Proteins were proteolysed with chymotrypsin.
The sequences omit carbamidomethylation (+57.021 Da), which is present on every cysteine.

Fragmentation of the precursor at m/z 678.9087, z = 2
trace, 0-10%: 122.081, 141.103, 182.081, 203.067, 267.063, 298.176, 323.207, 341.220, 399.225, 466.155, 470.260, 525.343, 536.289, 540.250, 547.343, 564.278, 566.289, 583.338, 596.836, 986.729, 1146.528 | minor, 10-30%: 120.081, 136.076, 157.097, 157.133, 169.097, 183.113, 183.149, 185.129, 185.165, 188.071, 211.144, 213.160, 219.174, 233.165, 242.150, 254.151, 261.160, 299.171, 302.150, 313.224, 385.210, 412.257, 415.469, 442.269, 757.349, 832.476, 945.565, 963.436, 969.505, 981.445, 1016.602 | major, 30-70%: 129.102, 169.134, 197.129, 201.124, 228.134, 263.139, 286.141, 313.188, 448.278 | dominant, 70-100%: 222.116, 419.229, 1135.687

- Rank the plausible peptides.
  VGAIAIGDLVKSTL 0.99

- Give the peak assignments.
  129.102 [a2+], 157.097 [b2+], 228.134 [b3+], 313.224 [a4+], 323.207 [b4-H2O+], 341.220 [b4+], 412.257 [b5+], 448.278 [y4+], 525.343 [b6+], 547.343 [y5+], 832.476 [y8+], 945.565 [y9+], 1016.602 [y10+]

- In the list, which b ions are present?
  b2, b3, b4, b5 and b6.

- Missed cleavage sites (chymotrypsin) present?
  Total missed: 1 (after L9).

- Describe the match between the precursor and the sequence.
  The deviation from the calculated m/z of 678.9085 is +0.3 ppm.